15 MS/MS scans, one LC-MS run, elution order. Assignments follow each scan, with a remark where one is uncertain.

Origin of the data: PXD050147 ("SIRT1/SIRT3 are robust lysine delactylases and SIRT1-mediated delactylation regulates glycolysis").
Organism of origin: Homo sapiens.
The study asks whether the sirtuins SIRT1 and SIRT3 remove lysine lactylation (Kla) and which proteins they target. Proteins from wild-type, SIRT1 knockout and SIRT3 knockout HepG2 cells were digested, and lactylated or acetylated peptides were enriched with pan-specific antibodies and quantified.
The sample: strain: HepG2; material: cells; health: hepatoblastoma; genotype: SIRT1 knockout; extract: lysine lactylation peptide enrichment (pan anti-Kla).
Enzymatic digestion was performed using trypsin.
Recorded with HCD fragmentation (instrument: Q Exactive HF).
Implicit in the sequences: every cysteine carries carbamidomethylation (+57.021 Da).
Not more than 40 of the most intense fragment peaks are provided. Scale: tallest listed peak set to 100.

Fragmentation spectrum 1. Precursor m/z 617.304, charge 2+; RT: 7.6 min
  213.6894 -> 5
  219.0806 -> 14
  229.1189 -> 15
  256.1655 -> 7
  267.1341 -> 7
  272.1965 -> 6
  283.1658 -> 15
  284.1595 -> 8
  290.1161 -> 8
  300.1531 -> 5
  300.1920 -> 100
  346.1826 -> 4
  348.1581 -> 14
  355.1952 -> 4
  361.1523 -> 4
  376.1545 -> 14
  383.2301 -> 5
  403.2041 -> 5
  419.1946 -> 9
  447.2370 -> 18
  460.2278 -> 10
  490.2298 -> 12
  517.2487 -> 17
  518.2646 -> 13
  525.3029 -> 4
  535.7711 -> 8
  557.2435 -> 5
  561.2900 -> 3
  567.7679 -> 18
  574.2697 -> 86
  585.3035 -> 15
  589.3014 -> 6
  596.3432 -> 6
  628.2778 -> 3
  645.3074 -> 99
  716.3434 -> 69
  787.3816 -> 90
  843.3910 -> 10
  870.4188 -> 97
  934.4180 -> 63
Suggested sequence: VK(+72.02)M(+15.99)AAAGGGGGGGR (0.90)
Monoisotopic mass: 1232.5932 Da; Matched intensity: 89%; Bond coverage: 10 of 13
Peak identities: 300.1920 is b2 | 645.3074 is y9 | 870.4188 is b10-H2O | 787.3816 is y11 | 574.2697 is y8 | 716.3434 is y10 | 934.4180 is y12 | 567.7679 is y13++ | 517.2487 is y7 | 585.3035 is precursor-CH4SO++ | 283.1658 is b2-NH3 | 219.0806 is internal-M(+15.99)A | 348.1581 is internal-K(+72.02)M(+15.99) | 518.2646 is b4 | 490.2298 is internal-K(+72.02)M(+15.99)AA | 460.2278 is y6 | 419.1946 is internal-K(+72.02)M(+15.99)A | 290.1161 is internal-M(+15.99)AA | 535.7711 is y13-CH4SO++ | 596.3432 is b6-CH4SO | 272.1965 is a2 | 589.3014 is b5 | 403.2041 is y5 | 383.2301 is b3-CH4SO | 557.2435 is y8-NH3 | 525.3029 is b5-CH4SO | 361.1523 is internal-M(+15.99)AAA | 346.1826 is y4 | 628.2778 is y9-NH3

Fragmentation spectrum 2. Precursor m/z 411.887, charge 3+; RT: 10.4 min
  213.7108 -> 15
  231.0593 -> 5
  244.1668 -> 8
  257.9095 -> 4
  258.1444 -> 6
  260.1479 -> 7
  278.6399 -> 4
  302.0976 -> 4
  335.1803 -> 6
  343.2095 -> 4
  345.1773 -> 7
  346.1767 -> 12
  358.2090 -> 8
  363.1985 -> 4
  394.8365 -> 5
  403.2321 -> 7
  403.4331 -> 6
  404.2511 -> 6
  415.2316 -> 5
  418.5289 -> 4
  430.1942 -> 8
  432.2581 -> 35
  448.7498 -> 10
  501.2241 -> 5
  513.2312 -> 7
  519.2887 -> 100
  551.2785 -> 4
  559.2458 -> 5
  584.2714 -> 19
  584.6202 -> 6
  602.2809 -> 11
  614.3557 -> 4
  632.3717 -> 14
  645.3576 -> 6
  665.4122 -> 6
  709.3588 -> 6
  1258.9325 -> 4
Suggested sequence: AKDDATLSGK(+72.02)R (0.75); anything else (0.25)
Peak identities: 519.2887 is y4 | 432.2581 is y3 | 584.2714 is b6-H2O | 632.3717 is y5 | 602.2809 is b6 | 358.2090 is y2-NH3 | 430.1942 is b4 | 260.1479 is y4++ | 345.1773 is internal-SGK(+72.02) | 258.1444 is internal-GK(+72.02) | 501.2241 is b5 | 231.0593 is internal-DD | 415.2316 is y3-NH3 | 302.0976 is internal-DDA | 614.3557 is y5-H2O

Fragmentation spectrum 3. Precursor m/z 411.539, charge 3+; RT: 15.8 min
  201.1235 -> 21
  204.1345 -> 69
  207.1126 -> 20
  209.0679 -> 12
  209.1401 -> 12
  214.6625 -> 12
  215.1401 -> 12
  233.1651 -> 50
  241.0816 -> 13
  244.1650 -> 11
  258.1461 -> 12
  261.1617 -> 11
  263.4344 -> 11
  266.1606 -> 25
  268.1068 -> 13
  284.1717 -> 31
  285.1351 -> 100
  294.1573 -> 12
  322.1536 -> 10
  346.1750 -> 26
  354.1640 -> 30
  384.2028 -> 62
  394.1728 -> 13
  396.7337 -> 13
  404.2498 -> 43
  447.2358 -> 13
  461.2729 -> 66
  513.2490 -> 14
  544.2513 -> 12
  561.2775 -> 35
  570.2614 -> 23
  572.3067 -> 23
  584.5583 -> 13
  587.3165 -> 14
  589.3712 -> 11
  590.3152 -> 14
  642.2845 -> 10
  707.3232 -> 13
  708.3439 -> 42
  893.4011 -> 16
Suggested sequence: FHVEEEGK(+72.02)GK selected as M+1 (0.90)
Monoisotopic mass: 1230.5881 Da; Matched intensity: 43%; Bond coverage: 7 of 9
Peak identities: 285.1351 is b2 | 204.1345 is y2 | 461.2729 is y4 | 384.2028 is b3 | 404.2498 is y3 | 572.3067 is y5-H2O | 513.2490 is b4 | 590.3152 is y5 | 258.1461 is internal-GK(+72.02) | 642.2845 is b5

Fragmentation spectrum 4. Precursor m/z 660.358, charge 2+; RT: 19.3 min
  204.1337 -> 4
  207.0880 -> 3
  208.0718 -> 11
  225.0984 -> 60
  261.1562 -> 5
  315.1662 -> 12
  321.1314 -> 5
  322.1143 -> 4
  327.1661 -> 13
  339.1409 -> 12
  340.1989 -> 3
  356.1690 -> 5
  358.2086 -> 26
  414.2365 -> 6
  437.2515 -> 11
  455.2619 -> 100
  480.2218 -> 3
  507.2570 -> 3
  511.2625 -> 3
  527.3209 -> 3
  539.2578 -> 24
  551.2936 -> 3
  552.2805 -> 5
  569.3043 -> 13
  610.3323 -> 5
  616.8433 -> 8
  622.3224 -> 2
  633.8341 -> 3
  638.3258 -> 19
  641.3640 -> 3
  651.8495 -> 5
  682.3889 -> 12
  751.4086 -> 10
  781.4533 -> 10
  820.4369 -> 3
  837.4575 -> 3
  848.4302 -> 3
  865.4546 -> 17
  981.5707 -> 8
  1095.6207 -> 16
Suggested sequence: SHNK(+72.02)VLNPPGGK (0.75); anything else (0.25)
Peak identities: 455.2619 is y5 | 225.0984 is b2 | 358.2086 is y4 | 539.2578 is b4 | 638.3258 is b5 | 865.4546 is b7 | 1095.6207 is y10 | 569.3043 is y6 | 339.1409 is b3 | 682.3889 is y7 | 315.1662 is internal-NK(+72.02) | 751.4086 is b6 | 781.4533 is y8 | 981.5707 is y9 | 616.8433 is y11++ | 414.2365 is internal-NK(+72.02)V | 261.1562 is y3 | 610.3323 is a5 | 552.2805 is y6-NH3 | 321.1314 is b3-H2O | 651.8495 is precursor-NH3++ | 204.1337 is y2 | 322.1143 is b3-NH3 | 340.1989 is y4-H2O | 511.2625 is a4 | 207.0880 is b2-H2O | 848.4302 is b7-NH3 | 527.3209 is internal-NK(+72.02)VL | 551.2936 is internal-HNK(+72.02)V | 837.4575 is a7

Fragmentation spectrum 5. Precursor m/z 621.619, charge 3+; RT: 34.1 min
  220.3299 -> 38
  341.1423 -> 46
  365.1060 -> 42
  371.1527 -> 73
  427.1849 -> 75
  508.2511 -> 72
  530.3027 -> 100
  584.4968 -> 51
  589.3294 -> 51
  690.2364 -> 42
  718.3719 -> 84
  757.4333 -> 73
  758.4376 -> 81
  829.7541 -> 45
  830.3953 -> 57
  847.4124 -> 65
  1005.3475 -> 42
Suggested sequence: HELQANCYEEVK(+72.02)DR (0.40); anything else (0.60)
Peak identities: 718.3719 is y5 | 427.1849 is b7++ | 508.2511 is b4 | 847.4124 is y6 | 830.3953 is y6-NH3 | 589.3294 is y4

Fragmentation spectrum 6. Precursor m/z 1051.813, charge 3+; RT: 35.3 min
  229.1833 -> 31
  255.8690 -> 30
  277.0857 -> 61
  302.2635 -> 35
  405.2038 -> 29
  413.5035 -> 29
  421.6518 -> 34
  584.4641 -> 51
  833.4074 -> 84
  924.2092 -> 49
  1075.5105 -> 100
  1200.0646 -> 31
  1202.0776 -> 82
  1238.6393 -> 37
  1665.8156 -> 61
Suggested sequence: M(+15.99)EEESGAPGVPSGN(+0.98)GAPGPK(+72.02)GEGERPAQNEK selected as M+1 (0.40); anything else (0.60)
Peak identities: 1075.5105 is y21++ | 833.4074 is y15++ | 1202.0776 is y24++ | 1665.8156 is y15 | 277.0857 is b2

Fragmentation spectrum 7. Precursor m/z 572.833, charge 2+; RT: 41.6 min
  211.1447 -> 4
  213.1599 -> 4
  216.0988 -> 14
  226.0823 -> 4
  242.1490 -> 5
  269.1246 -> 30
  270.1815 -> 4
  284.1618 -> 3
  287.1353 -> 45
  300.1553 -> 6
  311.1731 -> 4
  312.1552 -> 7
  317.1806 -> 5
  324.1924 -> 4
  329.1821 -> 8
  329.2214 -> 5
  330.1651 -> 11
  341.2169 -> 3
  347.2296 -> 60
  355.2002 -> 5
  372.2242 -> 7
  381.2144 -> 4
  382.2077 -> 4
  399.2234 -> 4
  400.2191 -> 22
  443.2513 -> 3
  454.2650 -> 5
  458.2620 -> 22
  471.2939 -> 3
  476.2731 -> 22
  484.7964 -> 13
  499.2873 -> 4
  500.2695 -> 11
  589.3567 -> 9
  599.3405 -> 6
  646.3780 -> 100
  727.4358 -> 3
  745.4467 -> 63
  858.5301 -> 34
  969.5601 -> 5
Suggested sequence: ASQLVGIEK(+72.02)K (0.85); anything else (0.15)
Monoisotopic mass: 1143.6499 Da; Matched intensity: 93%; Bond coverage: 6 of 9
Peak identities: 646.3780 is y5 | 745.4467 is y6 | 347.2296 is y2 | 287.1353 is b3 | 858.5301 is y7 | 269.1246 is b3-H2O | 458.2620 is y3-H2O | 400.2191 is b4 | 476.2731 is y3 | 216.0988 is internal-SQ | 484.7964 is y8-H2O++ | 330.1651 is internal-EK(+72.02) | 500.2695 is internal-GIEK(+72.02) | 589.3567 is y4 | 329.1821 is internal-SQL | 372.2242 is a4 | 312.1552 is internal-EK(+72.02)-H2O | 300.1553 is internal-GIE | 242.1490 is internal-QL | 969.5601 is y8-NH3 | 329.2214 is y2-H2O | 499.2873 is b5 | 311.1731 is internal-SQL-H2O | 213.1599 is internal-LV | 399.2234 is internal-VGIE | 382.2077 is b4-H2O | 270.1815 is internal-LVG | 471.2939 is a5 | 727.4358 is y6-H2O | 341.2169 is internal-QLV | 443.2513 is internal-IEK(+72.02)

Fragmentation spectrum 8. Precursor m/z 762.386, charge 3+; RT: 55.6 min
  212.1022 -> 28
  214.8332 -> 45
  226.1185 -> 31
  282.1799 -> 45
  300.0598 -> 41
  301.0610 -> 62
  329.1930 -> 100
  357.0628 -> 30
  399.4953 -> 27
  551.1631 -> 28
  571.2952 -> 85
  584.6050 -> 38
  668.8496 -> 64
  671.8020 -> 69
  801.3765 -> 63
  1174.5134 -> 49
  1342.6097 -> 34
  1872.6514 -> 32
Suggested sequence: ISVVSATKGVPAGNSDTEGGQPGR selected as M+1 (0.60); anything else (0.40)
Peak identities: 329.1930 is y3 | 571.2952 is y6 | 671.8020 is y14++ | 801.3765 is y8 | 1174.5134 is y12 | 282.1799 is b3-H2O | 1342.6097 is y14 | 226.1185 is internal-QP

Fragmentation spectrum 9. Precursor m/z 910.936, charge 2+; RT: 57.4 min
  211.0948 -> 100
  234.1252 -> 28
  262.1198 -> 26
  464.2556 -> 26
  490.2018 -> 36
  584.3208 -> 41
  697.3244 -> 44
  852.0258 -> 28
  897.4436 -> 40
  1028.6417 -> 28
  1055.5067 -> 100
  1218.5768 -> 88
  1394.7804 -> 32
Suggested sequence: NFNNLYGTK(+72.02)GNYTSR (0.40); anything else (0.60)
Peak identities: 1055.5067 is y9 | 1218.5768 is y10 | 697.3244 is y6 | 897.4436 is y7 | 490.2018 is b4 | 234.1252 is a2 | 262.1198 is b2

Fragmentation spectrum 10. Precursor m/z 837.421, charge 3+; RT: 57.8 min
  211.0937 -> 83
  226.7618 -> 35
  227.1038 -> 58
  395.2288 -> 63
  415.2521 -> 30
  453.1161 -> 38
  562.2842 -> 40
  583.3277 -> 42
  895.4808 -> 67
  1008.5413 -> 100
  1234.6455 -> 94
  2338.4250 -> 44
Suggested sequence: ITK(+72.02)M(+15.99)PCQSLQPEPINTPTHTK selected as M+1 (0.40); anything else (0.60)
Peak identities: 1008.5413 is y9 | 1234.6455 is y11 | 583.3277 is y5 | 562.2842 is b4 | 415.2521 is b3

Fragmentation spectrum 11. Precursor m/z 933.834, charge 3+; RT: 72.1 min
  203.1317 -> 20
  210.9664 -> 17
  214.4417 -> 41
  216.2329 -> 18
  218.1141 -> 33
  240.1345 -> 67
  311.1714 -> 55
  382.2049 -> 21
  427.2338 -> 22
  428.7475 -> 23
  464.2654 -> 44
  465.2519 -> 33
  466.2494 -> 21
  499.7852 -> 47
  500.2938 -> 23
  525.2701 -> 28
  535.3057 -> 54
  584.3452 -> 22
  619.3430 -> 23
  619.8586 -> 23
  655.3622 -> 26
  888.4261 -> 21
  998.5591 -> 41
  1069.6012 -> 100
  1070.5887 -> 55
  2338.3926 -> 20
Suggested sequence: K(+72.02)TKAAAAAAAAAPAAAATAPTTAATTAATAAQ selected as M+2 (0.30); KTK(+72.02)AAAAAAAAAPAAAATAPTTAATTAATAAQ selected as M+2 (0.05); anything else (0.65)
Peak identities for the first candidate: 1069.6012 is b12 | 240.1345 is internal-AAP | 311.1714 is internal-AAAP | 535.3057 is b12++ | 499.7852 is b11++ | 464.2654 is b10++ | 998.5591 is b11 | 218.1141 is y2 | 619.3430 is b14++ | 428.7475 is b9++

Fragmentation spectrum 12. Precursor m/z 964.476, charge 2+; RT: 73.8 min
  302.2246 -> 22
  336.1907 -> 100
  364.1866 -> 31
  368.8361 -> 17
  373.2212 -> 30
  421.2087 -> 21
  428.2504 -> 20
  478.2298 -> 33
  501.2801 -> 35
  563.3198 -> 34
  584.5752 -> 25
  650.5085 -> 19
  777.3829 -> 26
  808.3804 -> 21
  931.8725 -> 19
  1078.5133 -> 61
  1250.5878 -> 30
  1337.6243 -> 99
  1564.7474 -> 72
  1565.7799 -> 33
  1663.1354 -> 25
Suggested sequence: K(+72.02)YGGISTASVDFEQPTR (0.90)
Monoisotopic mass: 1926.9323 Da; Matched intensity: 70%; Bond coverage: 9 of 16
Peak identities: 336.1907 is a2 | 1337.6243 is y12 | 1564.7474 is y15 | 1078.5133 is y9 | 501.2801 is y4 | 478.2298 is b4 | 364.1866 is b2 | 1250.5878 is y11 | 373.2212 is y3 | 777.3829 is y6 | 421.2087 is b3

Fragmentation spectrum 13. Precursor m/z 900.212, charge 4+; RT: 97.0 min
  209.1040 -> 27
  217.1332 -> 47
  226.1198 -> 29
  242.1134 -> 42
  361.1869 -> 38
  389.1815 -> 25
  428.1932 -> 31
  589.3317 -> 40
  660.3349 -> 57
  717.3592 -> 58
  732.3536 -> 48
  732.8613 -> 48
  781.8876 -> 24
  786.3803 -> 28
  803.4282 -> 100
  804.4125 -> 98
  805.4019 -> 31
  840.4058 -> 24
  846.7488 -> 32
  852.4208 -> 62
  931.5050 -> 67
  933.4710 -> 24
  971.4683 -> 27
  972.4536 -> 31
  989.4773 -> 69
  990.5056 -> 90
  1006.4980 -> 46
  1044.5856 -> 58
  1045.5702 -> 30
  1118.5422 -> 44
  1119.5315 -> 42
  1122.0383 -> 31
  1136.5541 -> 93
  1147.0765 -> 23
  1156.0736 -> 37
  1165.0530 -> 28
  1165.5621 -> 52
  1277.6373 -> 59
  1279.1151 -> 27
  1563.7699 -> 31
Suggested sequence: HAPVALLNDIPQSTEQYDPFAEHRPPK(+72.02)IADR (0.40); anything else (0.60)
Peak identities: 803.4282 is y13++ | 931.5050 is b9 | 852.4208 is y14-NH3++ | 1277.6373 is y21++ | 1044.5856 is b10 | 1165.5621 is y19++ isotope | 1006.4980 is y16++ | 361.1869 is y3 | 1156.0736 is y19-H2O++ | 1165.0530 is y19++ | 1279.1151 is b23-NH3++ | 209.1040 is b2 | 933.4710 is y15-H2O++

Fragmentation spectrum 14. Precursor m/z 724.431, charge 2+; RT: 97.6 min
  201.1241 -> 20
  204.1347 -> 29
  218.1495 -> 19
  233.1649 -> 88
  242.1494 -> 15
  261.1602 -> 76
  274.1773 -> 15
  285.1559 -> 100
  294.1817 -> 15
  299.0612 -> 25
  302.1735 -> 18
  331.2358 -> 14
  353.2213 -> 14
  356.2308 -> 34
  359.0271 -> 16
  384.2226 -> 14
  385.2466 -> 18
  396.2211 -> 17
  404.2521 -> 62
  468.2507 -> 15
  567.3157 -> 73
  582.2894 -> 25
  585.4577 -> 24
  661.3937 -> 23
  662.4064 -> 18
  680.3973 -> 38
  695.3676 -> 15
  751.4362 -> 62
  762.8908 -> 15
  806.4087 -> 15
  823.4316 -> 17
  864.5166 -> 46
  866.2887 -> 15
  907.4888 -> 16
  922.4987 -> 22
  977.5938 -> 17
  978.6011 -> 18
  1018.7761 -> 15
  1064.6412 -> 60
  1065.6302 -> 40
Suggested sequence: VANVSLLALYK(+72.02)GK (0.75); anything else (0.25)
Peak identities: 285.1559 is b3 | 567.3157 is y4 | 751.4362 is y6 | 404.2521 is y3 | 1064.6412 is y9 | 864.5166 is y7 | 680.3973 is y5 | 356.2308 is a4 | 204.1347 is y2 | 201.1241 is internal-SL | 385.2466 is internal-SLLA | 978.6011 is y8 isotope | 977.5938 is y8 | 384.2226 is b4

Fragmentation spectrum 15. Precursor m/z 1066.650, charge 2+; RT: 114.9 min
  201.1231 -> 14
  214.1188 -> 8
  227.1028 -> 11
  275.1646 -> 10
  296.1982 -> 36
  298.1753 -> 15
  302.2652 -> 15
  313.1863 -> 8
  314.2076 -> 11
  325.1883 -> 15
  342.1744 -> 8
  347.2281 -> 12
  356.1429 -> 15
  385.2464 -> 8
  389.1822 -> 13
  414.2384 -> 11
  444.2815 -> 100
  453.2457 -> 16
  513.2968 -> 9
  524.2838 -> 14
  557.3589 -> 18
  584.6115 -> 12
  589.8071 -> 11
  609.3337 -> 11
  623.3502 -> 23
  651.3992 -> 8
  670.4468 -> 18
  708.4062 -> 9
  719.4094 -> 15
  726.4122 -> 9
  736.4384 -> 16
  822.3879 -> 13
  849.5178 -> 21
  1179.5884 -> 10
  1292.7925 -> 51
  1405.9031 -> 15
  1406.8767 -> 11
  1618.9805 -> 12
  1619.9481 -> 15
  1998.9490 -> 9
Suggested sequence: VTIAQGGVLPNIQAVLLPK(+72.02)K selected as M+1 (0.70); anything else (0.30)
Peak identities: 444.2815 is y3 | 1292.7925 is y11 | 296.1982 is b3-H2O | 623.3502 is internal-PNIQAV | 670.4468 is y5 | 557.3589 is y4 | 453.2457 is internal-PNIQ | 298.1753 is internal-PK(+72.02) | 325.1883 is internal-LPN | 201.1231 is b2 | 524.2838 is internal-PNIQA | 347.2281 is y2 | 1618.9805 is y15 | 609.3337 is b7-H2O | 314.2076 is b3 | 513.2968 is b5 | 726.4122 is b8 | 708.4062 is b8-H2O | 342.1744 is internal-QGGV | 385.2464 is b4 | 313.1863 is internal-IAQ | 214.1188 is internal-GGV